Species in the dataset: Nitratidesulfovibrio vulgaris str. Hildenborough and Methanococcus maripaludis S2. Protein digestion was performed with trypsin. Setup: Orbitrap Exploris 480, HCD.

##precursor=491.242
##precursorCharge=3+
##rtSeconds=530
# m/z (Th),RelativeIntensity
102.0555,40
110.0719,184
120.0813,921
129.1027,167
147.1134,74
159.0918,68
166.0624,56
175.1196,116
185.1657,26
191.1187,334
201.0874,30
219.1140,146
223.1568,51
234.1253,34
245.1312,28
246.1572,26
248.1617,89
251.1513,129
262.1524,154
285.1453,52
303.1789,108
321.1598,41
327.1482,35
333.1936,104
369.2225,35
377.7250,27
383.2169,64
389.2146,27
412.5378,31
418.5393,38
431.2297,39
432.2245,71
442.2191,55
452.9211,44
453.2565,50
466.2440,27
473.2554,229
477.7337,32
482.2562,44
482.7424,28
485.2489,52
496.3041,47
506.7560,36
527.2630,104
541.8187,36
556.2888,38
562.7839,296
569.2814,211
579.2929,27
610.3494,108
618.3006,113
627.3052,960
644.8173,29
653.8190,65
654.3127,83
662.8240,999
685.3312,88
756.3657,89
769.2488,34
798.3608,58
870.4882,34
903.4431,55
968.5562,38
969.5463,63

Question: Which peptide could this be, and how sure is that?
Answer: FAEAVRGGDHEAGR
Confidence in the match: 99%

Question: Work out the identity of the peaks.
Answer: 102.0555 [imm E] | 110.0719 [imm H] | 120.0813 [imm F] | 175.1196 [y1+] | 191.1187 [a2+] | 201.0874 [internal-AE] | 219.1140 [b2+] | 285.1453 [y5++] | 303.1789 [y3+] | 418.5393 [y12+++] | 432.2245 [y4+] | 442.2191 [y13+++] | 477.7337 [y9++] | 527.2630 [y10++] | 562.7839 [y11++] | 569.2814 [y5+] | 618.3006 [y12-H2O++] | 627.3052 [y12++] | 653.8190 [y13-H2O++] | 654.3127 [y13-NH3++] | 662.8240 [y13++] | 903.4431 [b9+]